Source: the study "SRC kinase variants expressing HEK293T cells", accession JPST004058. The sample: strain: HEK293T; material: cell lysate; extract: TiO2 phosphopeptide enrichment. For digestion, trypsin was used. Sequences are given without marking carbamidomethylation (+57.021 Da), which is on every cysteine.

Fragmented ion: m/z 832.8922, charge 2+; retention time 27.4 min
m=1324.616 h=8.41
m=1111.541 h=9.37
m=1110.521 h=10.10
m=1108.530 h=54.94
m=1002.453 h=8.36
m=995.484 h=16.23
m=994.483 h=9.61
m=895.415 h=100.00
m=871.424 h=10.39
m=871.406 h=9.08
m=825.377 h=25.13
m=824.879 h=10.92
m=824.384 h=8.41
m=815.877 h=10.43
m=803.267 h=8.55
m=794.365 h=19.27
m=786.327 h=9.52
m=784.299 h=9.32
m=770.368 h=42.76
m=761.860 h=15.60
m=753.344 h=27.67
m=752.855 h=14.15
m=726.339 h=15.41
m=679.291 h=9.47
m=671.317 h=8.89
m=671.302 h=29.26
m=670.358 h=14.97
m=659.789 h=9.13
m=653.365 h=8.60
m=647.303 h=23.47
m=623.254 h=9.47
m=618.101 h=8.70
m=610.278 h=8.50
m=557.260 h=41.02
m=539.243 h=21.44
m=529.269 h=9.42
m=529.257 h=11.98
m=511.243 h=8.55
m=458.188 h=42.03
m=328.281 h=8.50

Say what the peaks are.
y5 647.303, y6 794.365, y7 895.415, y8 994.483, y9 1108.530, y12 2+ 726.339, y13 2+ 761.860, b5 458.188, b6 557.260, b7 671.302, b8 770.368, b9 871.424, y13-H2O 2+ 752.855, b6-H2O 539.243, b8-NH3 753.344, precursor-NH3 2+ 824.384, precursor-NH3 2+ isotope 824.879

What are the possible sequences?
AAAEDVNVTFEDQQK (confidence 99%)

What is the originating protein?
Prefoldin subunit 4 (PFDN4, Q9NQP4), residues 8 to 22.